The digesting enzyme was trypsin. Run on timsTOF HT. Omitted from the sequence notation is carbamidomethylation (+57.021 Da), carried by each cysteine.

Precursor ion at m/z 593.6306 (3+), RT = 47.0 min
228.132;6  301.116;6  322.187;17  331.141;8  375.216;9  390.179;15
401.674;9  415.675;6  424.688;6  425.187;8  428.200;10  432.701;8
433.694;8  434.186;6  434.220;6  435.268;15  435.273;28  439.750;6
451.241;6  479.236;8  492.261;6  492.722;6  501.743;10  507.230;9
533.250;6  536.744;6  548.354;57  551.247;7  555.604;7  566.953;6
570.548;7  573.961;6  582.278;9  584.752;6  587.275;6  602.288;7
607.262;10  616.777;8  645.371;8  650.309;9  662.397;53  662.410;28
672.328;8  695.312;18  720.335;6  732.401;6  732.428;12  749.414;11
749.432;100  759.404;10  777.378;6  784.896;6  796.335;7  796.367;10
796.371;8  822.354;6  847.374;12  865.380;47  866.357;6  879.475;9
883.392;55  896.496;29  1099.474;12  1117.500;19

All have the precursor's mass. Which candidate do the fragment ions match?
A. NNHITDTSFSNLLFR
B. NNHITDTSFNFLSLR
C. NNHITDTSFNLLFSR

Choice A (NNHITDTSFSNLLFR).

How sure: 99%
Annotation: 322.187 y2, 375.216 y6^2, 435.273 y3, 439.750 y7-18^2, 451.241 a4, 479.236 b4, 492.261 y8^2, 548.354 y4, 607.262 b11-18^2, 645.371 y5-17, 662.397 y5, 695.312 b6, 720.335 b13-18^2, 732.401 y6-17, 749.432 y6, 796.367 b7, 865.380 b8-18, 866.357 b8-17, 879.475 y7-17, 883.392 b8, 896.496 y7, 1099.474 b10-18, 1117.500 b10